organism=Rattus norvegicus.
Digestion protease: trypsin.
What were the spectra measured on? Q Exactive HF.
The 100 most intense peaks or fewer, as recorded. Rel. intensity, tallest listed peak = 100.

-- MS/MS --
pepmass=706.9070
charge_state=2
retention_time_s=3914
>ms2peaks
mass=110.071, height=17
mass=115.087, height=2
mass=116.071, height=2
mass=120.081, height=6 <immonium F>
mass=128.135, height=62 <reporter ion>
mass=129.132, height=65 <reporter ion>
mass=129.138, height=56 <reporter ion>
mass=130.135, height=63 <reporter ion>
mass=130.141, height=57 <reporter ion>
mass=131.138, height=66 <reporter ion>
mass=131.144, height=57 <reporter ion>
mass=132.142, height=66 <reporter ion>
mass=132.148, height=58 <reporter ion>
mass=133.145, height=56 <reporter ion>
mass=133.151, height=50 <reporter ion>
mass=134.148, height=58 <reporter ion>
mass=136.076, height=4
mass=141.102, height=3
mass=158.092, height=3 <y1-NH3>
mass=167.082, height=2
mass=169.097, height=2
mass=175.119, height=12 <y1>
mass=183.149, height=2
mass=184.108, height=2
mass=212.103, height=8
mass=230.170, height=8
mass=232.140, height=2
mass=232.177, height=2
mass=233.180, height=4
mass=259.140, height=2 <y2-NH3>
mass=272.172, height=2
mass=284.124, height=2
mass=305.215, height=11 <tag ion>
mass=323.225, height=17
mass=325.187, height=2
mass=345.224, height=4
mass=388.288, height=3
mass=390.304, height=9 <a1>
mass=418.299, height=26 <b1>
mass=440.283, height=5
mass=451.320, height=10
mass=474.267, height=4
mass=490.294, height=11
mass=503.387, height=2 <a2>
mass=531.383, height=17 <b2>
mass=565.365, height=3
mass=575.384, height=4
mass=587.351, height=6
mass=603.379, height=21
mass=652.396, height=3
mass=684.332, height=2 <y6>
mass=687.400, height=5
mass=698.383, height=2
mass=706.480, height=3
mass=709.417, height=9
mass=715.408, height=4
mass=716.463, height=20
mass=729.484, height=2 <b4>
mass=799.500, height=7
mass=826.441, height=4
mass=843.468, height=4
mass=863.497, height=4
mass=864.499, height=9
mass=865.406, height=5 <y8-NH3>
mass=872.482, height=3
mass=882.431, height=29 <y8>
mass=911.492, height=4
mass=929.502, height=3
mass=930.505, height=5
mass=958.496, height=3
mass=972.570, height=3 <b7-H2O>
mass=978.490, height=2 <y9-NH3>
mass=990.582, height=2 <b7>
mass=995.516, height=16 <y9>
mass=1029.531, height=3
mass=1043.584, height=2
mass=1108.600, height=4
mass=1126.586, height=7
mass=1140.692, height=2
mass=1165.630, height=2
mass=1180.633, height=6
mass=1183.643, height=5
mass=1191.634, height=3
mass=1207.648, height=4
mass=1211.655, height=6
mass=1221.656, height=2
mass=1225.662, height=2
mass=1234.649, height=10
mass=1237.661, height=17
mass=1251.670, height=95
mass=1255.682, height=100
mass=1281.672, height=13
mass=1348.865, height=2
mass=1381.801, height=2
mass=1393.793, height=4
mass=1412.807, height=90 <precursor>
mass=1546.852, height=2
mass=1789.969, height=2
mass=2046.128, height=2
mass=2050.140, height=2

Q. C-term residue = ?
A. Arginine [R].

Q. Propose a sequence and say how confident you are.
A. (+304.21)-LLPTSSSFTR, almost certain

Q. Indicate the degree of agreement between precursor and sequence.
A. That is an error of -0.1 ppm, since the calculated m/z is 706.9071.